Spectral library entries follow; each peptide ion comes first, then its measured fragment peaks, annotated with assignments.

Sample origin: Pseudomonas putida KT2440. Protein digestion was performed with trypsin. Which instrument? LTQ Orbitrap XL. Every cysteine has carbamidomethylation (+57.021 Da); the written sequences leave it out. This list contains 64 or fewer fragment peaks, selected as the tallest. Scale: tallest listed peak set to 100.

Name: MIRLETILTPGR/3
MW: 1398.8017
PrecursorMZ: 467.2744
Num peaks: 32
102.055 15 imm(E)
110.071 8
120.080 50
129.102 51
136.075 45
143.118 24
147.113 28
159.091 57
165.101 14 y3++
169.097 6
175.118 79 y1+
187.087 7
187.144 14 internal-TI-CO
201.122 71 b3++
215.138 7 internal-TI
229.118 43
232.140 6 y2+
233.128 25
329.193 87 y3+
343.160 15
346.182 24
430.240 63 y4+
459.268 39
543.323 86 y5+
643.356 7 b5+
648.354 7
672.307 14
704.347 100
726.399 16 b6-H2O+
744.406 47 b6+
833.393 14
857.485 41 b7+
Confidence: 0.99

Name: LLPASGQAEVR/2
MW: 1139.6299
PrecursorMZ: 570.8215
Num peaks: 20
84.081 4
86.097 44 imm(L/I)
110.071 2
129.102 20
136.076 20
141.102 22 internal-PA-CO
169.097 23 internal-PA
175.118 5 y1+
199.181 26 a2+
210.025 26
215.138 2
227.175 2 b2+
244.166 5
274.185 2 y2+
448.732 10 y9-H2O++
457.738 100 y9++
659.348 4 y6+
746.378 37 y7+
817.416 15 y8+
914.469 30 y9+
Confidence: 0.99